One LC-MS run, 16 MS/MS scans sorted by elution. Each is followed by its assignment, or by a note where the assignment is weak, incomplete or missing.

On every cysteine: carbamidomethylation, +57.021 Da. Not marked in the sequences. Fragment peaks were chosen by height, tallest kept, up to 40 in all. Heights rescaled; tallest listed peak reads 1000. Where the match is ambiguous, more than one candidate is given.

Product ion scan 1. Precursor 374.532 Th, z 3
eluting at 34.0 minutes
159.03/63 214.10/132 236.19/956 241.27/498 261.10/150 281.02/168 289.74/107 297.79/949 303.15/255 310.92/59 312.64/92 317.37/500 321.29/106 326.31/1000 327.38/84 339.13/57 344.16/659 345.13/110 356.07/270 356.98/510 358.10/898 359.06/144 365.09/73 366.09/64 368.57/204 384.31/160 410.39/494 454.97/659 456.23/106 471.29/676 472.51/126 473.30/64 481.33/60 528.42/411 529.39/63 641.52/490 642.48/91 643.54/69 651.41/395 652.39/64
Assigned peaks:
m/z 214.10: b2
m/z 236.19: y5^2
m/z 241.27: b5^2
m/z 297.79: b6^2
m/z 303.15: y3
m/z 321.29: y7^2
m/z 326.31: b7^2
m/z 368.57: parent-H2O^3
m/z 384.31: b4
m/z 410.39: b9^2
m/z 454.97: y10^2
m/z 471.29: y5
m/z 481.33: b5
m/z 528.42: y6
m/z 529.39: y6 iso1
m/z 641.52: y7
m/z 642.48: y7 iso1
m/z 651.41: b7
m/z 652.39: b7 iso1
Leading candidate: GRP[+15.9949]GPP[+15.9949]GPAGAR
Certainty: 70%

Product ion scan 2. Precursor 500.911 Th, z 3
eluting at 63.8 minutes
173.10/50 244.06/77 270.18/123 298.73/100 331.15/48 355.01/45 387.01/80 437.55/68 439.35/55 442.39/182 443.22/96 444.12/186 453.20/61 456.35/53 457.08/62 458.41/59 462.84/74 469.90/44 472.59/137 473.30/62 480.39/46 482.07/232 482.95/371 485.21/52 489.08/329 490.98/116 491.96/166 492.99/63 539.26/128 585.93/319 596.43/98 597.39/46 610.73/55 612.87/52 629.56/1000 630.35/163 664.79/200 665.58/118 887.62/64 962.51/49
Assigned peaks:
m/z 173.10: b2
m/z 244.06: b3
m/z 270.18: y5^2
m/z 298.73: y6^2
m/z 331.15: b4
m/z 442.39: y4
m/z 453.20: b10^2
m/z 462.84: y15^3
m/z 482.07: b11^2
m/z 489.08: y10^2
m/z 539.26: y5
m/z 585.93: y12^2
m/z 596.43: y6
m/z 597.39: y6 iso1
m/z 629.56: y13^2
m/z 664.79: y14^2
m/z 962.51: b11
Leading candidate: DGASGHP[+15.9949]GPIGPP[+15.9949]GPR
Certainty: 65%

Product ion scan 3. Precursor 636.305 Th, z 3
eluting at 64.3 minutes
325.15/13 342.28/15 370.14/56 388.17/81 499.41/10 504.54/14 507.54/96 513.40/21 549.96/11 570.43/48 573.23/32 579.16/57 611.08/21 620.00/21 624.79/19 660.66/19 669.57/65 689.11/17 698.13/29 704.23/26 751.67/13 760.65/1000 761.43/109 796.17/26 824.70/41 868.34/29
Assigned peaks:
m/z 370.14: b5-H2O
m/z 388.17: b5
m/z 507.54: y16^3
m/z 513.40: y5
m/z 570.43: y6
m/z 579.16: y19^3
m/z 620.00: b14^2
m/z 698.13: b16^2
m/z 704.23: y15^2
m/z 760.65: y16^2
m/z 796.17: y17^2
m/z 824.70: y18^2
m/z 868.34: y19^2
Leading candidate: GDSGAP[+15.9949]GERGPP[+15.9949]GAVGPSGPR
Certainty: 70%

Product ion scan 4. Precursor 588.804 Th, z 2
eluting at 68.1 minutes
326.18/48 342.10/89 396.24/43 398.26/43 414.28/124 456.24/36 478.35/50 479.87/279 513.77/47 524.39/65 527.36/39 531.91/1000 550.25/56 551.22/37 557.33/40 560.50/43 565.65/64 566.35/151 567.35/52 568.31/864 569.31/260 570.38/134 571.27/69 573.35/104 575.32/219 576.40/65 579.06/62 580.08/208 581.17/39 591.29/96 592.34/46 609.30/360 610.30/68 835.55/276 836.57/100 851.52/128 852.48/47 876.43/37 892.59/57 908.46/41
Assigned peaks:
m/z 326.18: b5
m/z 398.26: y4
m/z 478.35: b7-H2O
m/z 531.91: y12^2
m/z 550.25: y6-H2O
m/z 560.50: y13^2
m/z 568.31: y6
m/z 569.31: y6 iso1
m/z 580.08: parent-H2O^2
m/z 591.29: b8-H2O
m/z 592.34: b8-H2O iso1
m/z 609.30: b8
m/z 610.30: b8 iso1
m/z 851.52: y9
m/z 852.48: y9 iso1
m/z 876.43: b11
m/z 908.46: y10
Leading candidate: GGPGGP[+15.9949]GLP[+15.9949]GPPGK
Certainty: 25%
Lower-ranked matches: GGP[+15.9949]GGPGLP[+15.9949]GPPGK (15%); GGPGGP[+15.9949]GLPGPP[+15.9949]GK (15%); GGP[+15.9949]GGPGLPGPP[+15.9949]GK (10%)

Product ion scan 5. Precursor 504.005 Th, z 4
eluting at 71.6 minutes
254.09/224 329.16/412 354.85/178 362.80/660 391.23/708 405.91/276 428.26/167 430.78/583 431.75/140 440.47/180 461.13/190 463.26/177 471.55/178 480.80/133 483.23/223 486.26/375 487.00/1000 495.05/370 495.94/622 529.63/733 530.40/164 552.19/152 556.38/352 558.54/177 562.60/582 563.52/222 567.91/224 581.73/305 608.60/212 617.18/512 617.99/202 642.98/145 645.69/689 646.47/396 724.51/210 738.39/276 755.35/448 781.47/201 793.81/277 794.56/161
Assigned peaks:
m/z 329.16: y3
m/z 362.80: y8^2
m/z 391.23: y9^2
m/z 428.26: y4
m/z 430.78: b14^3
m/z 463.26: b15^3
m/z 487.00: b16^3
m/z 529.63: b18^3
m/z 556.38: y6
m/z 558.54: b12-H2O^2
m/z 562.60: b19^3
m/z 617.18: b13^2
m/z 645.69: b14^2
m/z 724.51: y8
m/z 781.47: y9
m/z 793.81: b18^2
Leading candidate: HGNRGEP[+15.9949]GPAGSVGPAGAVGPR
Certainty: 70%

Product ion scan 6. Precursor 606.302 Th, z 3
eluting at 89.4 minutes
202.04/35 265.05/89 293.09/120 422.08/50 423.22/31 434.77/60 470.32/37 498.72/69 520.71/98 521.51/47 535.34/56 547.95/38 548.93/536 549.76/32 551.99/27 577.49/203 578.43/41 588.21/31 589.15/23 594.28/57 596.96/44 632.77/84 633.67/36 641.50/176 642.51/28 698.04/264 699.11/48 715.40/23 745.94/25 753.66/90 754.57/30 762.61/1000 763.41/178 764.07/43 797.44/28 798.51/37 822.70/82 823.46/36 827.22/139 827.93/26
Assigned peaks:
m/z 265.05: a2
m/z 293.09: b2
m/z 422.08: b3
m/z 434.77: y8^2
m/z 470.32: y9^2
m/z 520.71: y10^2
m/z 535.34: b4
m/z 577.49: y11^2
m/z 632.77: y12-NH3^2 or y12-H2O^2
m/z 641.50: y12^2
m/z 698.04: y13^2
m/z 753.66: y14-H2O^2
m/z 762.61: y14^2
m/z 827.22: y15^2
Leading candidate: YEELQITAGQHGDNLK isolated at M+1
Certainty: 99%
Elemental formula: C78H122N22O28
Explained intensity: 60%
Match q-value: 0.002

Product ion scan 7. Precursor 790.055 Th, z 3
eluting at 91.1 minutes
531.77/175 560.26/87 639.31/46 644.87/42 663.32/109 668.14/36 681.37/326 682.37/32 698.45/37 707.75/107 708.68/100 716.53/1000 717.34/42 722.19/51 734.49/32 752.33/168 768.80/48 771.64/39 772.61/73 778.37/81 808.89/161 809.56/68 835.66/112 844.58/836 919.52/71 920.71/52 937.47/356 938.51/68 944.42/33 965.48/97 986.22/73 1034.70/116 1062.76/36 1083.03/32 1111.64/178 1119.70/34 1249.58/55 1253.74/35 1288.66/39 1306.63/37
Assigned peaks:
m/z 531.77: y11^2
m/z 560.26: y12^2
m/z 639.31: y14^2
m/z 644.87: b16-H2O^2
m/z 663.32: b8-H2O
m/z 668.14: y15^2
m/z 681.37: b8
m/z 682.37: b8 iso1
m/z 698.45: y7
m/z 716.53: y16^2
m/z 752.33: b9
m/z 778.37: b19-H2O^2 or y8-NH3
m/z 808.89: y18^2
m/z 835.66: y19-H2O^2 or b20^2
m/z 844.58: y19^2
m/z 919.52: b11-H2O
m/z 920.71: b11-H2O iso1
m/z 937.47: b11
m/z 938.51: b11 iso1
m/z 965.48: y10
m/z 986.22: y22^2
m/z 1034.70: y23^2
m/z 1111.64: b26^2
m/z 1119.70: y12
m/z 1249.58: b15
m/z 1288.66: b16-H2O
m/z 1306.63: b16
Leading candidate: GEGGPP[+15.9949]GIAGQPGGTGPP[+15.9949]GPP[+15.9949]GPQGVK
Certainty: 30%

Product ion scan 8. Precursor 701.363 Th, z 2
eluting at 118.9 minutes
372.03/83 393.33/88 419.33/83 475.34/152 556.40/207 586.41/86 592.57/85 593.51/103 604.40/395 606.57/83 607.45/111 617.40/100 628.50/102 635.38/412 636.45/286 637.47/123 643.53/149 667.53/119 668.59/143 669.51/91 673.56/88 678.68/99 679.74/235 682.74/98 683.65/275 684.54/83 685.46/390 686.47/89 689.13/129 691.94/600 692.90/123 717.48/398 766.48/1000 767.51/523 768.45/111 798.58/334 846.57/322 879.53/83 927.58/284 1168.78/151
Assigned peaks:
m/z 475.34: y4
m/z 556.40: b5
m/z 586.41: y5-H2O
m/z 604.40: y5
m/z 667.53: b6-H2O
m/z 685.46: b6
m/z 686.47: b6 iso1
m/z 691.94: parent-H2O^2
m/z 717.48: y6
m/z 798.58: b7
m/z 846.57: y7
m/z 927.58: b8
m/z 1168.78: b10
Leading candidate: TVQNLEIELQSQ
Certainty: 75%

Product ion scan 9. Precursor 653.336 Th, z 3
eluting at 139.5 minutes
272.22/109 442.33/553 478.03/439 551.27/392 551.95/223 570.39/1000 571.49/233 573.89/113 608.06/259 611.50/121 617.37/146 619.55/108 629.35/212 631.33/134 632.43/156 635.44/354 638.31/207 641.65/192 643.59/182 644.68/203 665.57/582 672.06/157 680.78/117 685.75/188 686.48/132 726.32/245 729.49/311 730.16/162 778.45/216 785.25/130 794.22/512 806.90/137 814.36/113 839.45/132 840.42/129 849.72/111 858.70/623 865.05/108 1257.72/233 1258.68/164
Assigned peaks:
m/z 272.22: y2
m/z 442.33: y4
m/z 478.03: y8^2
m/z 551.27: y9^2
m/z 570.39: y5
m/z 571.49: y5 iso1
m/z 608.06: y10^2
m/z 629.35: b5
m/z 638.31: b10^2
m/z 665.57: y11^2
m/z 726.32: b6-H2O
m/z 729.49: y12^2
m/z 778.45: b13-H2O^2
m/z 794.22: y13^2
m/z 839.45: b7-H2O
m/z 849.72: y14-H2O^2
m/z 858.70: y14^2
Leading candidate: ELEEQDLFRDIQGLPR
Certainty: 99%
Elemental formula: C85H136N24O29
Explained intensity: 62%
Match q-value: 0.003

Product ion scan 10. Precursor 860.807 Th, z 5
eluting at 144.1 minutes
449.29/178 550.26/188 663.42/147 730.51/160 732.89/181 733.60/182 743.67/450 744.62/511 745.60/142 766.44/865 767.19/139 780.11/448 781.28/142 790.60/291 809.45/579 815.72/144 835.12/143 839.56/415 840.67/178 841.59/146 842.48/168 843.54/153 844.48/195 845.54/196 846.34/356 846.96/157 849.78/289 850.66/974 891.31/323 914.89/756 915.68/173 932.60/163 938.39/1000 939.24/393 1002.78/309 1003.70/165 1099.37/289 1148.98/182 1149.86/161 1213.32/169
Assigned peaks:
m/z 550.26: y4
m/z 663.42: y5
m/z 744.62: y13^2
m/z 766.44: b20^3
m/z 767.19: b6
m/z 780.11: y14^2
m/z 809.45: b21^3
m/z 815.72: y15^2
m/z 938.39: b25^3 or y17^2
m/z 1002.78: y18^2
m/z 1099.37: b19^2
m/z 1148.98: b20^2
m/z 1213.32: b21^2
Leading candidate: KNHEEEMRDLQNVSTGDVNVEMNAAPGVDLTELLNNM[+15.9949]R isolated at M+1
Certainty: 70%
Lower-ranked matches: KNHEEEMRDLQNVSTGDVNVEMNAAP[+15.9949]GVDLTELLNNMR isolated at M+1 (5%)

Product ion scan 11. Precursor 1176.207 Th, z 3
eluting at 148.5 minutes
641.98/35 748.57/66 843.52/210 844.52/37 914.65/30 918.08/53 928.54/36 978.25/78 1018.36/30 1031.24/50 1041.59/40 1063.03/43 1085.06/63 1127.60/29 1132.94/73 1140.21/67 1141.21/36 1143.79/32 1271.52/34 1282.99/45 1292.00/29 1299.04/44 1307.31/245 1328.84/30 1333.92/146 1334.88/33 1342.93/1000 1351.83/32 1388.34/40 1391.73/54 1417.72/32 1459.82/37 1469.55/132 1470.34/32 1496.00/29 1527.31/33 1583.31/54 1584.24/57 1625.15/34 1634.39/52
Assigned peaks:
m/z 641.98: b10^2
m/z 748.57: b12^2
m/z 843.52: y8
m/z 844.52: y8 iso1
m/z 914.65: y9
m/z 928.54: b16^2
m/z 978.25: b17^2
m/z 1041.59: b8
m/z 1307.31: b23^2
m/z 1333.92: b24-H2O^2
m/z 1342.93: b24^2
m/z 1469.55: b27^2
m/z 1496.00: b12
m/z 1583.31: b29^2
Leading candidate: NHEEEMRDLQNVSTGDVNVEMNAAPGVDLTEL
Certainty: 90%
Elemental formula: C144H232N42O57S2
Explained intensity: 66%
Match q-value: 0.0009

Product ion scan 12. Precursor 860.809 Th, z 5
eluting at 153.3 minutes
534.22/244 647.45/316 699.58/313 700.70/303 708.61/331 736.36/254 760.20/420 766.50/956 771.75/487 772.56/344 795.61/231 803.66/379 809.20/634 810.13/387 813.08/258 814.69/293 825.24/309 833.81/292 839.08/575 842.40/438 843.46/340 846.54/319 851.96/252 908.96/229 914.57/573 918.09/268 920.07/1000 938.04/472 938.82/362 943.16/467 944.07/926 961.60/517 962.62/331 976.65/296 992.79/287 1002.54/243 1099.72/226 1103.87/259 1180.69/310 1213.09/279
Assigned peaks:
m/z 534.22: y4
m/z 647.45: y5
m/z 760.20: y6
m/z 809.20: b21^3
m/z 914.57: b24^3
m/z 938.04: y17^2 or b25^3
m/z 992.79: b17^2
m/z 1002.54: y18^2
m/z 1103.87: b30^3 or y9
m/z 1180.69: b32^3
m/z 1213.09: b21^2
Leading candidate: KNHEEEMRDLQNVSTGDVNVEMNAAP[+15.9949]GVDLTELLNNMR isolated at M+1
Certainty: 35%
Lower-ranked matches: KNHEEEMRDLQNVSTGDVNVEM[+15.9949]NAAPGVDLTELLNNMR isolated at M+1 (20%)

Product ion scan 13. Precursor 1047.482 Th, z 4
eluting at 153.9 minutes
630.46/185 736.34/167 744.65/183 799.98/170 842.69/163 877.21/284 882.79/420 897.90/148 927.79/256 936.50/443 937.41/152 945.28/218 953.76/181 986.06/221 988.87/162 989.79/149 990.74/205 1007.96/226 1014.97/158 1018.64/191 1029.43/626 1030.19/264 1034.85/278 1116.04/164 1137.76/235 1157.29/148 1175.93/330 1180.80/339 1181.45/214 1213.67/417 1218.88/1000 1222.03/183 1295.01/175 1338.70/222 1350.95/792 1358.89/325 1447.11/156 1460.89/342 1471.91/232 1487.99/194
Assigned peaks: no ion series assigned
Leading candidate: no peptide assigned

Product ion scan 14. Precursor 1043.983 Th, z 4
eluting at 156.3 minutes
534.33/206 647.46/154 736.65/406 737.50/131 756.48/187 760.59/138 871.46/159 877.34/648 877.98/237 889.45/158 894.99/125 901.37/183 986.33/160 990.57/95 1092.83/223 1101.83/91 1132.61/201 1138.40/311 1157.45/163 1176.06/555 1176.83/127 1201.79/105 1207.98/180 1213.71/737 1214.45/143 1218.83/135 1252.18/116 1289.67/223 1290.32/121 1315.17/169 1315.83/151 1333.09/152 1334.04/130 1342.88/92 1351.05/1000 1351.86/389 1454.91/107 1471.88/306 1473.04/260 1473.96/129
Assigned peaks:
m/z 534.33: y4
m/z 647.46: y5
m/z 736.65: y13^2
m/z 756.48: b12^2
m/z 760.59: y6
m/z 877.34: b23^3
m/z 889.45: y7
m/z 986.33: b17^2 or y18-NH3^2
m/z 990.57: y8
m/z 1157.45: b20^2
m/z 1213.71: b33^3 or b21-H2O^2
m/z 1218.83: y10
m/z 1289.67: b35^3
m/z 1315.17: b23^2
m/z 1333.09: b36^3
m/z 1351.05: b24^2
m/z 1454.91: y13-NH3
m/z 1471.88: y13
m/z 1473.04: y13 iso1
Leading candidate: NHEEEM[+15.9949]RDLQNVSTGDVNVEMNAAPGVDLTELLNNMR isolated at M+2
Certainty: 25%
Lower-ranked matches: NHEEEM[+15.9949]RDLQN[+0.9840]VSTGDVNVEMNAAPGVDLTELLNNMR isolated at M+1 (15%); N[+0.9840]HEEEM[+15.9949]RDLQNVSTGDVNVEMNAAPGVDLTELLNNMR isolated at M+1 (15%); NHEEEM[+15.9949]RDLQNVSTGDVN[+0.9840]VEMNAAPGVDLTELLNNMR isolated at M+1 (15%)

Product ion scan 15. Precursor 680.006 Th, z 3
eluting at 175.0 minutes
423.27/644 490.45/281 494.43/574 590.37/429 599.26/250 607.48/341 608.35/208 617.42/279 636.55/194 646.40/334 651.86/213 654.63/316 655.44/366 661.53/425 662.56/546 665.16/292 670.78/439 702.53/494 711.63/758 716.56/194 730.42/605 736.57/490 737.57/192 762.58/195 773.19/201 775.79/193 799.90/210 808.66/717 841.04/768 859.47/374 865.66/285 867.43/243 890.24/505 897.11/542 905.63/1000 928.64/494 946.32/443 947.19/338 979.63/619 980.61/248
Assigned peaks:
m/z 423.27: y3
m/z 490.45: y8^2
m/z 494.43: y4
m/z 590.37: y10^2
m/z 599.26: b5-H2O
m/z 607.48: y5
m/z 617.42: b5
m/z 651.86: b11^2
m/z 711.63: y12^2
m/z 716.56: b12^2
m/z 730.42: b6
m/z 736.57: y6
m/z 737.57: y6 iso1
m/z 773.19: b13^2
m/z 775.79: y13^2
m/z 808.66: b14^2
m/z 841.04: y14^2
m/z 859.47: b7
m/z 865.66: y7
m/z 890.24: b15^2
m/z 905.63: y15^2
m/z 979.63: y8
m/z 980.61: y8 iso1
Leading candidate: DLEMQIESLNEELAYLK
Certainty: 99%
Elemental formula: C89H144N20O32S
Explained intensity: 63%
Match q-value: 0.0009

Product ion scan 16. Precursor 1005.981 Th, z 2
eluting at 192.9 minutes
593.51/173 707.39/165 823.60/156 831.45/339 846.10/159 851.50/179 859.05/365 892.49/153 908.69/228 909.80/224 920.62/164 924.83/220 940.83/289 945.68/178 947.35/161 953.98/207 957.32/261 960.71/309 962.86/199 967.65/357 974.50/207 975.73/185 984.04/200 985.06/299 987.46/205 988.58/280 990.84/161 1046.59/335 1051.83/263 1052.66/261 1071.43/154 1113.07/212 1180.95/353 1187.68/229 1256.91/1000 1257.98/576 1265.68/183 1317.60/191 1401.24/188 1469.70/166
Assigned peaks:
m/z 831.45: b7
m/z 851.50: y7
m/z 960.71: b8
m/z 1051.83: y9
m/z 1180.95: y10
m/z 1256.91: b11-H2O
m/z 1257.98: b11-H2O iso1
Leading candidate: TDLEMQIESLNEELAYL
Certainty: 55%

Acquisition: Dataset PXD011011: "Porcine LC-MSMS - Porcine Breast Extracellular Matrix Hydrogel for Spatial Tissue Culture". Origin (species): Sus scrofa domesticus. Recorded for this sample: material: decellularized breast fatty tissue extracellular matrix. Protease: trypsin. Acquisition instrument: LTQ Orbitrap Elite. Fragments were measured at unit resolution, so match them within 0.5 m/z.